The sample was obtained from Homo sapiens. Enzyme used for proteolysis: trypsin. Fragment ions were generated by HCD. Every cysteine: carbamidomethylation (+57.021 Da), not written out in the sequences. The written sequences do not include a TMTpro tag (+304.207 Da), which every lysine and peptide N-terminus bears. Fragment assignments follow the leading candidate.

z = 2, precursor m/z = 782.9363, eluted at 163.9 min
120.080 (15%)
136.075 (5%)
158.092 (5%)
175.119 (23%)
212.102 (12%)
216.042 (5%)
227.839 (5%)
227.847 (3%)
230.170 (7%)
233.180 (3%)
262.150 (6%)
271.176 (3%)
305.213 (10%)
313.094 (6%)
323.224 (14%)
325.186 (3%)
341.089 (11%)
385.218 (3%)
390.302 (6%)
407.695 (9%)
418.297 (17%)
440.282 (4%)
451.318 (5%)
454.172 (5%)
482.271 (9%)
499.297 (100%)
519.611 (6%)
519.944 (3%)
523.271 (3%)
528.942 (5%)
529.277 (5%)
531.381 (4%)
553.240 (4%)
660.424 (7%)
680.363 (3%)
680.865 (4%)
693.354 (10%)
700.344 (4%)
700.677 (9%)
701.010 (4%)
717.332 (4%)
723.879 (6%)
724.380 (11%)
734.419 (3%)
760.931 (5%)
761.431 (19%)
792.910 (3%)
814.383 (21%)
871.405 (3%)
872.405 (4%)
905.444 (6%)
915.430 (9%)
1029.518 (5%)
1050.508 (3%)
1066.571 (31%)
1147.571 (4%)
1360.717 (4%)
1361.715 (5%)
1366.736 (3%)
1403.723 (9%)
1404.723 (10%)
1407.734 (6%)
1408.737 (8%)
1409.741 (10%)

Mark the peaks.
175.119 = y1 +R, 499.297 = y4 +PNI, 905.444 = y8, 1147.571 = y10 +LE, 418.297 = b1 +L, 531.381 = b2 +L, 660.424 = b3 +E, 1066.571 = b7, 158.092 = y1-NH3, 271.176 = y2-NH3, 385.218 = y3-NH3, 482.271 = y4-NH3, 390.302 = a1, 212.102 = PN internal, 325.186 = PNI internal, 120.080 = imm. F, 305.213 = intact tag

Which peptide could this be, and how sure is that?
LLESGFDPNIR
Posterior probability: 99%

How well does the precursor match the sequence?
We calculate m/z 782.9364, so the error is -0.1 ppm.

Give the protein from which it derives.
Ankyrin repeat domain-containing protein 46 (ANKRD46, Q86W74), residues 31 to 41.

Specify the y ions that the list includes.
y1, y4, y8 and y10.